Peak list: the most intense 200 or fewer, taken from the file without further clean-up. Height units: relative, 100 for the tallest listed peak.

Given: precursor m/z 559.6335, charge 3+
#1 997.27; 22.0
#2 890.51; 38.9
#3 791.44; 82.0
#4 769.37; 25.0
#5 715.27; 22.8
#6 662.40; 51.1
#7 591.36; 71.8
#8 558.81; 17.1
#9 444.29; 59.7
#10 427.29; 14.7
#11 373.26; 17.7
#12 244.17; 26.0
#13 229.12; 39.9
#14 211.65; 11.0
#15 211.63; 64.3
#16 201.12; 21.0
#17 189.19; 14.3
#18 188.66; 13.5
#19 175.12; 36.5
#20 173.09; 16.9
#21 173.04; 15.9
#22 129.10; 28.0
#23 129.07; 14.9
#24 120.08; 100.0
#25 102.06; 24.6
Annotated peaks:
y(1): 175.12
y(3): 373.26
y(4): 444.29
y(5): 591.36
y(6): 662.40
y(7): 791.44
y(8): 890.51
b(2): 129.07
b(8)-H2O: 769.37
int. AT: 173.09
int. DL-CO: 201.12
int. DL: 229.12
E immonium: 102.06
F immonium: 120.08
Candidates, best first: {"GATTDDLLVEAFAVVR": 0.99}
Calculated monoisotopic mass: 1675.8781 Da
Error: +0.3 ppm
Intensity explained: 71%
Cleavages seen: 8 of 15
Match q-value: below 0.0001

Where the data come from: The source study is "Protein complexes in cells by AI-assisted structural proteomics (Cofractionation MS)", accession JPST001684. This sample is of Bacillus subtilis subsp. subtilis str. 168 origin. The sample: strain: 168. Proteolytic enzyme: trypsin. The data come from Q Exactive.